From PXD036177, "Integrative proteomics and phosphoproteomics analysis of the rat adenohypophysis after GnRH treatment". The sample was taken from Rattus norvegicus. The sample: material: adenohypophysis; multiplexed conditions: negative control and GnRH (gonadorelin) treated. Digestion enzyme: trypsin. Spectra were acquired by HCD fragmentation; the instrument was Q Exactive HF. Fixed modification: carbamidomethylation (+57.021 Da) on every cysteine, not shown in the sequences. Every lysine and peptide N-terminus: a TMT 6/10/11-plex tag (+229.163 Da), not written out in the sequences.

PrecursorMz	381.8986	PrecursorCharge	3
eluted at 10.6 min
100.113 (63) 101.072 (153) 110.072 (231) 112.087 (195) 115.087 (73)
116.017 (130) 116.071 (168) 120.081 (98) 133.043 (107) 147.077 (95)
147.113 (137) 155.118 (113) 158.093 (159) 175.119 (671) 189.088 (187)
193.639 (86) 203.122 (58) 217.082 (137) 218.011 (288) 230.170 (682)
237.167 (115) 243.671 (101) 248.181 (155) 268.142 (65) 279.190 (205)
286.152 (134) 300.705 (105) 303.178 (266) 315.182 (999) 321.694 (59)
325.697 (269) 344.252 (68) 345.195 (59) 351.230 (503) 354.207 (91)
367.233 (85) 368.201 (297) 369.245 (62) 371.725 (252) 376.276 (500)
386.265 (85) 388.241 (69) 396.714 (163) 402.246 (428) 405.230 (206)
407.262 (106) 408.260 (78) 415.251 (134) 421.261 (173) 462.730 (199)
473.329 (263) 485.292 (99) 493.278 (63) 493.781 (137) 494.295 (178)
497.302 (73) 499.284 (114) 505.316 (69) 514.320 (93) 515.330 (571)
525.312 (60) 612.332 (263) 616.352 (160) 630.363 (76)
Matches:
* RQDLVQR | 0.99
Modifications: only the fixed ones | Calculated mass: 1142.6723 Da | Mass error: +1.5 ppm | Cleavages seen: 6 of 6 | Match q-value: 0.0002 | Precursor neutral mass: 1142.674 Da | Order not fixed by the main ion series: none
Peaks accounted for:
101.072	Q immonium
112.087	R-NH3 immonium
158.093	y(1)-NH3
175.119	y(1)
193.639	b(1)^2
230.170	intact tag
286.152	y(2)-NH3
303.178	y(2)
315.182	b(3)^2
371.725	b(4)^2
402.246	y(3)
421.261	b(5)^2
485.292	b(6)^2
497.302	b(2)-NH3
515.330	y(4)
612.332	b(3)-NH3
630.363	y(5)